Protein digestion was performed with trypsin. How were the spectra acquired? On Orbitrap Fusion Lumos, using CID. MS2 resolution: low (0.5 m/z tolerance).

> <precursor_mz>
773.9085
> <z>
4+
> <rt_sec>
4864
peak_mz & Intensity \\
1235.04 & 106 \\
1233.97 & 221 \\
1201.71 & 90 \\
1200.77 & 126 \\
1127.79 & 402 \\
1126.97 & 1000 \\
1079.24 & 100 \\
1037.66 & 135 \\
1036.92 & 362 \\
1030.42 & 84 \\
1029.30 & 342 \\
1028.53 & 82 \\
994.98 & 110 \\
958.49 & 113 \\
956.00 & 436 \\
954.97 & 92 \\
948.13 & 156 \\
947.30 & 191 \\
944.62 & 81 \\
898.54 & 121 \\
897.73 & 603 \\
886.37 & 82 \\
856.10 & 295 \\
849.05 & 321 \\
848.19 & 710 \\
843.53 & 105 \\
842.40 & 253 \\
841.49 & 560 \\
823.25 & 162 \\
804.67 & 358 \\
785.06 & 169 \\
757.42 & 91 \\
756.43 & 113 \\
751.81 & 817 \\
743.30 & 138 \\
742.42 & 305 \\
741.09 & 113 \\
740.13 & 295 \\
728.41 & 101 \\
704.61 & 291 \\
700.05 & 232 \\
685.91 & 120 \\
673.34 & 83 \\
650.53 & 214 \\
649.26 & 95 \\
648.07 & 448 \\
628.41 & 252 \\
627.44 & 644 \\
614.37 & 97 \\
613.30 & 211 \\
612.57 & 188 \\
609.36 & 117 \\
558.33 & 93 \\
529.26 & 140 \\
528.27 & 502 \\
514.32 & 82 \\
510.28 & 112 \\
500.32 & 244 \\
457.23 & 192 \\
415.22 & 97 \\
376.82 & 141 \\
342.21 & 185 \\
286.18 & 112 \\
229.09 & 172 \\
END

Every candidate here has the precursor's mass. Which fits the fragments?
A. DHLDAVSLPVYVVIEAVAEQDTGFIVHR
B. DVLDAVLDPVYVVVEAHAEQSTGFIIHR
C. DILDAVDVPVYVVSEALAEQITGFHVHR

Answer: C (DILDAVDVPVYVVSEALAEQITGFHVHR). Ion types: b and y; matched: 10 for A, 15 for B and 26 for C.

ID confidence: 99%
Labelled peaks:
  229.09 b2
  342.21 b3
  376.82 y6++
  457.23 b4
  500.32 a5
  510.28 b5-H2O
  528.27 b5
  529.26 b5 isotope
  609.36 b6-H2O
  612.57 y10++
  627.44 b6
  628.41 b6 isotope
  648.07 y11++
  704.61 y12++
  740.13 y13++
  742.42 b7
  743.30 b7 isotope
  751.81 y20+++
  804.67 y14++
  841.49 b8
  842.40 b8 isotope
  848.19 y15++
  856.10 y23+++
  897.73 y16++
  947.30 y17++
  956.00 y26+++
  1028.53 y18++
  1037.66 b10
  1126.97 y20++
  1200.77 b11
  1201.71 b11 isotope
  1233.97 y22++